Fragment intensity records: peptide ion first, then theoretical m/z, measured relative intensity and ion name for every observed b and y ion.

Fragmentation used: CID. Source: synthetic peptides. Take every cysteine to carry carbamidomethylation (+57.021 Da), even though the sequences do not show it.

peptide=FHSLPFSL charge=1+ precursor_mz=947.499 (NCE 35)
285.1346 2697 <b_2>; 366.2024 1222 <y_3>; 372.1666 2395 <b_3>; 463.2551 9999 <y_4>; 485.2507 5634 <b_4>; 576.3392 3269 <y_5>; 582.3035 384 <b_5>; 663.3712 1197 <y_6>; 729.3719 2267 <b_6>; 800.4301 921 <y_7>;
816.4039 4572 <b_7>

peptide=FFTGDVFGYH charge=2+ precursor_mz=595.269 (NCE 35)
295.1441 2575 <b_2>; 311.6528 4 <y_5^2>; 319.1401 73 <y_2>; 369.1663 11 <y_6^2>; 376.1616 840 <y_3>; 396.1918 1037 <b_3>; 448.2009 337 <y_8^2>; 453.2133 93 <b_4>; 521.7350 401 <y_9^2>; 523.2300 1820 <y_4>;
568.2402 420 <b_5>; 622.2984 835 <y_5>; 667.3086 715 <b_6>; 737.3253 620 <y_6>; 794.3468 2398 <y_7>; 814.3770 443 <b_7>; 871.3985 71 <b_8>; 895.3945 9999 <y_8>; 1034.4618 141 <b_9>; 1042.4629 223 <y_9>

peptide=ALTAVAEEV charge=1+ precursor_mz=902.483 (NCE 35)
286.1761 59 <b_3>; 357.2133 323 <b_4>; 376.1714 47 <y_3>; 447.2086 120 <y_4>; 456.2816 1849 <b_5>; 527.3188 1540 <b_6>; 546.2770 562 <y_5>; 617.3141 358 <y_6>; 656.3614 3867 <b_7>; 718.3618 558 <y_7>;
785.4039 9999 <b_8>; 831.4458 14 <y_8>

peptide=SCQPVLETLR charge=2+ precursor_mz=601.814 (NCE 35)
175.1190 72 <y_1>; 248.0699 1919 <b_2>; 288.2030 206 <y_2>; 316.1923 16 <y_5^2>; 365.7265 74 <y_6^2>; 376.1285 1806 <b_3>; 389.2507 787 <y_3>; 414.2529 84 <y_7^2>; 473.1813 217 <b_4>; 478.2822 1319 <y_8^2>;
518.2933 1546 <y_4>; 558.2975 421 <y_9^2>; 572.2497 757 <b_5>; 631.3774 1027 <y_5>; 685.3338 1025 <b_6>; 730.4457 276 <y_6>; 814.3763 582 <b_7>; 827.4985 9999 <y_7>; 915.4241 137 <b_8>; 955.5571 3427 <y_8>;
1028.5081 177 <b_9>

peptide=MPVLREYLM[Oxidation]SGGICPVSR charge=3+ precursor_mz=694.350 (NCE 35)
229.1005 134 <b_2>; 262.1510 365 <y_2>; 299.1807 42 <b_5^2>; 309.6550 515 <y_5^2>; 328.1689 322 <b_3>; 361.2194 249 <y_3>; 366.1971 420 <y_6^2>; 394.7078 504 <y_7^2>; 423.2185 290 <y_8^2>; 441.2530 205 <b_4>;
445.2336 41 <b_7^2>; 458.2722 3564 <y_4>; 466.7346 1017 <y_9^2>; 501.7757 424 <b_8^2>; 540.2523 1014 <y_10^2>; 575.2934 962 <b_9^2>; 596.7943 709 <y_11^2>; 597.3541 831 <b_5>; 618.3028 9999 <y_5>; 647.3201 2003 <b_11^2>;
675.8309 4541 <b_12^2>; 678.3259 912 <y_12^2>; 726.3967 330 <b_6>; 731.3868 1384 <y_6>; 732.3729 7304 <b_13^2>; 742.8472 406 <y_13^2>; 788.4083 3635 <y_7>; 812.3882 2416 <b_14^2>; 820.8978 1045 <y_14^2>; 845.4298 2112 <y_8>;
860.9146 433 <b_15^2>; 877.4398 1777 <y_15^2>; 889.4600 1334 <b_7>; 926.9741 1963 <y_16^2>; 932.4619 3425 <y_9>; 953.9648 610 <b_17^2>; 975.5004 6493 <y_17^2>; 1002.5441 1588 <b_8>; 1079.4972 611 <y_10>; 1149.5795 663 <b_9>;
1192.5813 97 <y_11>; 1236.6116 416 <b_10>; 1293.6329 354 <b_11>; 1350.6544 626 <b_12>; 1463.7385 272 <b_13>

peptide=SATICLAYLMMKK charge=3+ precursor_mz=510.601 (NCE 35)
147.1128 16 <y_1>; 159.0764 324 <b_2>; 260.1241 139 <b_3>; 269.1480 74 <y_4^2>; 275.2078 25 <y_2>; 325.6900 86 <y_5^2>; 373.2082 48 <b_4>; 406.2483 87 <y_3>; 407.2217 134 <y_6^2>; 442.7403 103 <y_7^2>;
499.2823 726 <y_8^2>; 533.2388 12 <b_5>; 537.2888 202 <y_4>; 579.2976 1788 <y_9^2>; 635.8397 2272 <y_10^2>; 646.3229 53 <b_6>; 650.3728 169 <y_5>; 686.3635 9999 <y_11^2>; 692.3453 128 <b_12^2>; 717.3600 41 <b_7>;
721.8820 307 <y_12^2>; 813.4362 71 <y_6>; 880.4233 7 <b_8>; 884.4733 21 <y_7>; 993.5074 8 <b_9>; 997.5573 5 <y_8>; 1124.5479 5 <b_10>; 1157.5880 9 <y_9>; 1255.5884 7 <b_11>

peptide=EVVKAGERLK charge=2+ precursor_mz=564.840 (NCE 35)
229.1183 1489 <b_2>; 260.1969 228 <y_2>; 264.1630 18 <b_5^2>; 301.6847 12 <y_5^2>; 328.1867 709 <b_3>; 337.2032 443 <y_6^2>; 357.1951 67 <b_7^2>; 401.2507 2378 <y_7^2>; 416.2980 1401 <y_3>; 435.2456 588 <b_8^2>;
450.7849 4951 <y_8^2>; 456.2816 663 <b_4>; 491.7876 4594 <b_9^2>; 500.3191 1078 <y_9^2>; 527.3188 1401 <b_5>; 545.3406 1655 <y_4>; 584.3402 584 <b_6>; 602.3621 5893 <y_5>; 673.3992 9999 <y_6>; 713.3828 601 <b_7>;
801.4941 3432 <y_7>; 869.4839 439 <b_8>; 900.5625 1127 <y_8>; 982.5680 795 <b_9>; 999.6309 128 <y_9>

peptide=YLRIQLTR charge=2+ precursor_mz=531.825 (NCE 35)
175.1190 3886 <y_1>; 259.1583 1424 <y_4^2>; 273.6736 83 <b_4^2>; 276.1666 1058 <y_2>; 277.1547 2074 <b_2>; 337.7029 324 <b_5^2>; 389.2507 2391 <y_3>; 393.7509 2214 <y_6^2>; 394.2449 2214 <b_6^2>; 433.2558 4323 <b_3>;
444.7687 1628 <b_7^2>; 450.2929 1659 <y_7^2>; 517.3093 6972 <y_4>; 546.3398 950 <b_4>; 630.3933 9999 <y_5>; 674.3984 3779 <b_5>; 786.4944 388 <y_6>; 787.4825 4152 <b_6>; 888.5302 7109 <b_7>; 899.5785 123 <y_7>